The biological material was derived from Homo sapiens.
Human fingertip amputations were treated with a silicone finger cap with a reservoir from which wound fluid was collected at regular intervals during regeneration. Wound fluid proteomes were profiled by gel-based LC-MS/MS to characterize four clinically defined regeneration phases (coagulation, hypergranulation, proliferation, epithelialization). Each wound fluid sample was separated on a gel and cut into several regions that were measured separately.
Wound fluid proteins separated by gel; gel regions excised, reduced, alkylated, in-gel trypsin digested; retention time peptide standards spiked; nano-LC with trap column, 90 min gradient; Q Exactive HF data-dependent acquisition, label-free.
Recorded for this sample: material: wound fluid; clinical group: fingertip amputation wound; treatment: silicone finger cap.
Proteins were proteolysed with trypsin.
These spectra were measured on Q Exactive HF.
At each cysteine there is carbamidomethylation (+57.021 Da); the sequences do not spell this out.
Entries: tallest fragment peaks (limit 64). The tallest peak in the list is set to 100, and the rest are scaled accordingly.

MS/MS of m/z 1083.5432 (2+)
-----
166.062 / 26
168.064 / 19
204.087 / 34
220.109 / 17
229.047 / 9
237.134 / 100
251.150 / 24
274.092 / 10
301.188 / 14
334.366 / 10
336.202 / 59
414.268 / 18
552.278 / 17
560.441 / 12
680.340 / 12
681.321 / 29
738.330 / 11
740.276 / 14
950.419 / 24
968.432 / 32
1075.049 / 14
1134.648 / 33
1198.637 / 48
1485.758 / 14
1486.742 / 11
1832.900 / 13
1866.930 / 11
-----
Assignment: VHVSEEGTEPEAM[Oxidation]LQVLGPK (very likely, 90%)
Theoretical neutral mass: 2165.0674 Da
Mass error: +2.0 ppm
Explained intensity: 63%
Cleavages seen: 8 of 19
From protein: Gelsolin (GSN, P06396)
Protein's organism: Homo sapiens
Residues whose order the peaks leave open: V1-H2, S4-E5, T8-E9, P10-V16, G18-K20
Fragment matches:
* 237.13 = b(2)
* 301.19 = y(3)
* 336.20 = b(3)
* 414.27 = y(4)
* 552.28 = b(5)
* 681.32 = b(6)
* 738.33 = b(7)
* 950.42 = b(9)-H2O
* 968.43 = b(9)
* 1134.65 = y(11)-CH4SO
* 1198.64 = y(11)
* 1485.76 = y(14)